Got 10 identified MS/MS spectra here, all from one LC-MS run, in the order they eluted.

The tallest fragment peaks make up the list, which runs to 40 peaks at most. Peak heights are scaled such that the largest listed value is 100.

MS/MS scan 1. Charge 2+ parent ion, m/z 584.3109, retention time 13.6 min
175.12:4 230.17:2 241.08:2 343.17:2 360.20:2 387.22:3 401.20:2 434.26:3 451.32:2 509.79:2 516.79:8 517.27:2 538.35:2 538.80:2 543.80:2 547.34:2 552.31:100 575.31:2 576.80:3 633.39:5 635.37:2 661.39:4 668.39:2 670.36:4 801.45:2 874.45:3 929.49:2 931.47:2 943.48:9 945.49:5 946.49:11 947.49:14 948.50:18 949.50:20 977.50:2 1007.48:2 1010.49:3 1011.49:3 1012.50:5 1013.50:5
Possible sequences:
* [TMTpro]-ELNM[Oxidation]GQR [90%]
Taxon: Mus musculus
Peaks accounted for: {"y1": 175.12, "y3-NH3": 343.17, "y3": 360.20, "b1": 434.26, "b2": 547.34, "precursor-CH4SO++": 552.31, "precursor-H2O++": 575.31, "a3": 633.39, "b3": 661.39, "y6-CH4SO": 670.36, "b5-CH4SO": 801.45}

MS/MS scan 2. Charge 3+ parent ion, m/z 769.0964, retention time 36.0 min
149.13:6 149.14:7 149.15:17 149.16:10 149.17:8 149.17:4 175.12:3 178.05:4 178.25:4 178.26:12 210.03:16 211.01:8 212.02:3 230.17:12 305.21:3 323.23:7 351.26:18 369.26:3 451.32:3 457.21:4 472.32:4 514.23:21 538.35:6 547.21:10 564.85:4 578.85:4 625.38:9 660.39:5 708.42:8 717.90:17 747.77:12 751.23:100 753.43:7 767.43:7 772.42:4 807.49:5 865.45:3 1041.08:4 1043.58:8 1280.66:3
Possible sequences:
* [TMTpro]-K[TMTpro]AYGGAYDVM[Oxidation]SSK[TMTpro] [90%]
Taxon: Mus musculus
Peaks accounted for: {"tag ion": 305.21, "b1++": 369.26, "y1": 451.32, "y2": 538.35, "b6++": 578.85, "y3": 625.38, "b7++": 660.39, "y4-CH4SO": 708.42, "b8++": 717.90, "precursor-CH4SO+++": 747.77, "b9++": 767.43, "y4": 772.42, "y5-CH4SO": 807.49}

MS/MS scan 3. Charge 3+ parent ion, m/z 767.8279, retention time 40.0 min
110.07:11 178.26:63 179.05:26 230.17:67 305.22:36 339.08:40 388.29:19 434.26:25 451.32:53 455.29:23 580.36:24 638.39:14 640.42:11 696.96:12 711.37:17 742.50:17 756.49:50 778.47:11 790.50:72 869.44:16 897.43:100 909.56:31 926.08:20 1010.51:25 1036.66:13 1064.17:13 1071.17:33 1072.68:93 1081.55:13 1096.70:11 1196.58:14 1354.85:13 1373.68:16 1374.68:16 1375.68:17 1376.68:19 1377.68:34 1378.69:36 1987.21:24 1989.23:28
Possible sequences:
* [TMTpro]-GK[TMTpro]DIGK[TMTpro]PIEK[TMTpro] [99%]
Taxon: Mus musculus
Peaks accounted for: {"tag ion": 305.22, "y1": 451.32, "b3++": 455.29, "y2": 580.36, "y6++": 640.42, "y7++": 696.96, "b6++": 756.49, "y4": 790.50, "b3": 909.56, "b9++": 926.08}

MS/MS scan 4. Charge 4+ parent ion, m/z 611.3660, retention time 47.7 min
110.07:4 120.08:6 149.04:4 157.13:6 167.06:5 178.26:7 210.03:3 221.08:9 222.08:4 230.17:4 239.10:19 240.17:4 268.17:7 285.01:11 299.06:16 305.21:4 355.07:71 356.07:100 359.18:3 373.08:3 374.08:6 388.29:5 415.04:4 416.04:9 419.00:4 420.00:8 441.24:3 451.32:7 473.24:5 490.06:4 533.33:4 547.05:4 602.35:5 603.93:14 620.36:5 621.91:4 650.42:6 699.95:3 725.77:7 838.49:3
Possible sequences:
* [TMTpro]-IDAM[Oxidation]HGVVGPYVK[TMTpro]K[TMTpro] [90%]
Taxon: Mus musculus
Peaks accounted for: {"Imm-H": 110.07, "tag ion": 305.21, "y1": 451.32, "b6++": 473.24, "b2": 533.33, "y5++": 621.91, "y6++": 650.42, "y7++": 699.95}

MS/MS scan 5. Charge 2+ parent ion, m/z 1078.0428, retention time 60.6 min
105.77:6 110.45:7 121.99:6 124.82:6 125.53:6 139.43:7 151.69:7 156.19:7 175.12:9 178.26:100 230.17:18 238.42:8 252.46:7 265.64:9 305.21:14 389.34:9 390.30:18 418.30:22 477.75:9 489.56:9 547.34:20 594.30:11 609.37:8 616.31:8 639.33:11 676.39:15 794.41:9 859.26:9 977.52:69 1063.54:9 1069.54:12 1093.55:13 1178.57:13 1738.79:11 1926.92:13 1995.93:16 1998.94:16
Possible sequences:
* [TMTpro]-LEEQC[Carbamidomethyl]VDALQAQGFSR [90%]
Taxon: Mus musculus
Peaks accounted for: {"y1": 175.12, "tag ion": 305.21, "a1": 390.30, "b1": 418.30, "b2": 547.34, "y5": 594.30, "b3": 676.39, "y9": 977.52, "b6": 1063.54, "precursor-NH3++": 1069.54, "b7": 1178.57}

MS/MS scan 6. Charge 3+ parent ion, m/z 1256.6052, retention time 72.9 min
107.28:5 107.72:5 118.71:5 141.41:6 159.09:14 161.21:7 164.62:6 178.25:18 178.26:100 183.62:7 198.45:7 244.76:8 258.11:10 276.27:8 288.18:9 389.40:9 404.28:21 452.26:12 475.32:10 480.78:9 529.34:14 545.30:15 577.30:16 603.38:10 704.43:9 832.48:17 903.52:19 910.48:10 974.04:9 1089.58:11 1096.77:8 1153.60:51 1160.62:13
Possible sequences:
* [TMTpro]-VAQTQAGEAAGGWTGQESLSDSDPEM[Oxidation]WELLQR [90%]
Taxon: Mus musculus
Peaks accounted for: {"Imm-W": 159.09, "int(AGE)": 258.11, "b1": 404.28, "b2": 475.32, "y4": 529.34, "b3": 603.38, "b4": 704.43, "b5": 832.48, "b6": 903.52, "b8": 1089.58, "y9-CH4SO": 1153.60, "b9": 1160.62}

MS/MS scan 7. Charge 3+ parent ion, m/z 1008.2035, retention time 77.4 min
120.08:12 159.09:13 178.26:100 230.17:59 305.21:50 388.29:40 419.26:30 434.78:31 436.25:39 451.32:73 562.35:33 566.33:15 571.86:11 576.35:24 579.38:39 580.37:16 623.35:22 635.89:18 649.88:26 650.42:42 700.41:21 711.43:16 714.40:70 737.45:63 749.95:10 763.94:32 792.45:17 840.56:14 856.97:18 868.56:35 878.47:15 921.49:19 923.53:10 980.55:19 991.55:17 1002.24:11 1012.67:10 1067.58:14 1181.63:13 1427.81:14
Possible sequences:
* [TMTpro]-MK[TMTpro]PWFEVGEENSGWSAQK[TMTpro] [99%]
Taxon: Mus musculus
Peaks accounted for: {"Imm-F": 120.08, "Imm-W": 159.09, "tag ion": 305.21, "b2++": 434.78, "b1": 436.25, "y1": 451.32, "y2-NH3": 562.35, "b4++": 576.35, "y2": 579.38, "b5++": 649.88, "y3": 650.42, "b6++": 714.40, "y4": 737.45, "b7++": 763.94, "b8++": 792.45, "a2": 840.56, "b9++": 856.97, "b2": 868.56, "b10++": 921.49, "y5": 923.53, "y6": 980.55, "y7": 1067.58, "y8": 1181.63, "b6": 1427.81}
Apparently also in the isolation window: [TMTpro]-NFGPTGIGFGGLTQQVEK[TMTpro]K[TMTpro]E/3 at m/z 1007.24, with b2 566.33, y2 580.37, b3 623.35, b6 878.47, b7 991.55, y3 1012.67

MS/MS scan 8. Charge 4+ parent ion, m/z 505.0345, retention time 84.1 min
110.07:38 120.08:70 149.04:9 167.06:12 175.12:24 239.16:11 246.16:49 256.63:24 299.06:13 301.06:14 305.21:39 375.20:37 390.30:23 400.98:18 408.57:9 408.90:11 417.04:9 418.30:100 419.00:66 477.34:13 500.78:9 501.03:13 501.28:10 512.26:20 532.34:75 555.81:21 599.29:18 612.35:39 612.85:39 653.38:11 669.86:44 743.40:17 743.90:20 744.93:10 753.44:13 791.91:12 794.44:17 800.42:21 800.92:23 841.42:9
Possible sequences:
* [TMTpro]-LNFDLLRELSHEAR [99%]
Taxon: Mus musculus
Peaks accounted for: {"Imm-H": 110.07, "Imm-F": 120.08, "y1": 175.12, "y2": 246.16, "y4++": 256.63, "tag ion": 305.21, "y3": 375.20, "a1": 390.30, "y10+++": 408.57, "y10+++ isotope": 408.90, "b1": 418.30, "precursor-NH3++++": 500.78, "precursor-NH3++++ isotope": 501.03, "precursor-NH3++++ 2nd isotope": 501.28, "y4": 512.26, "b2": 532.34, "y9++": 555.81, "y5": 599.29, "y10++": 612.35, "y10++ isotope": 612.85, "b8++": 653.38, "y11++": 669.86, "y12++": 743.40, "y12++ isotope": 743.90, "b10++": 753.44, "y13-NH3++": 791.91, "b4": 794.44, "y13++": 800.42, "y13++ isotope": 800.92, "y7": 841.42}

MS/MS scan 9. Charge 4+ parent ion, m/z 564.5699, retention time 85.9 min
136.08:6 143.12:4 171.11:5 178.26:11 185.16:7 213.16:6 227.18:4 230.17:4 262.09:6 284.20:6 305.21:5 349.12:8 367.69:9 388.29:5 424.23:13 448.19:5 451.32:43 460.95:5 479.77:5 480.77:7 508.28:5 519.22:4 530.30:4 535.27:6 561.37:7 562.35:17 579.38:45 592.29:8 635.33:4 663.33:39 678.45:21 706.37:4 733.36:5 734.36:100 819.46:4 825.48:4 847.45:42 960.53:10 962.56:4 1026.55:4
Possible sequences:
* [TMTpro]-DDGAAILVAVSNM[Oxidation]VQK[TMTpro] [99%]
Taxon: Mus musculus
Peaks accounted for: {"int(VA-CO)": 143.12, "int(VA)": 171.11, "int(LV-CO)": 185.16, "int(LV)": 213.16, "int(IL)": 227.18, "int(NM[Oxidation])": 262.09, "int(LVA)": 284.20, "tag ion": 305.21, "int(SNM[Oxidation])": 349.12, "int(VSNM[Oxidation])": 448.19, "y1": 451.32, "b2": 535.27, "y2-H2O": 561.37, "y2-NH3": 562.35, "y2": 579.38, "b3": 592.29, "a4": 635.33, "b4": 663.33, "y3": 678.45, "a5": 706.37, "b5": 734.36, "a6": 819.46, "y4": 825.48, "b6": 847.45, "b7": 960.53, "y6-CH4SO": 962.56, "y6": 1026.55}

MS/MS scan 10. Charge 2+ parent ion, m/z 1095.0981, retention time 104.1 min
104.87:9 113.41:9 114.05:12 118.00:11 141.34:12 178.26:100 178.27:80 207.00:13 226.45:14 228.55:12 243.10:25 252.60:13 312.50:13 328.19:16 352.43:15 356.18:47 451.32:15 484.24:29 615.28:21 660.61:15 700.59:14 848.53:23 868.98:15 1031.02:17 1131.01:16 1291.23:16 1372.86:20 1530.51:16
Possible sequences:
* [Acetyl]-AELQMLLEEEIPSGK[TMTpro]R [90%]
Taxon: Mus musculus
Peaks accounted for: {"b1": 114.05, "b2": 243.10, "a3": 328.19, "b3": 356.18, "b4": 484.24, "b5": 615.28, "y5": 848.53}

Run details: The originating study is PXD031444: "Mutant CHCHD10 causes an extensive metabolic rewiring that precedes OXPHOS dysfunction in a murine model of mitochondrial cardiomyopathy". The sample is from Mus musculus. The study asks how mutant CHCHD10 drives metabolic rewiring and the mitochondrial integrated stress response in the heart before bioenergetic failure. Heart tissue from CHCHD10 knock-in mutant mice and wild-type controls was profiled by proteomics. Recorded for this sample: material: heart. Proteins were cut into peptides with trypsin. Instrument = Orbitrap Fusion Lumos; fragmentation = HCD.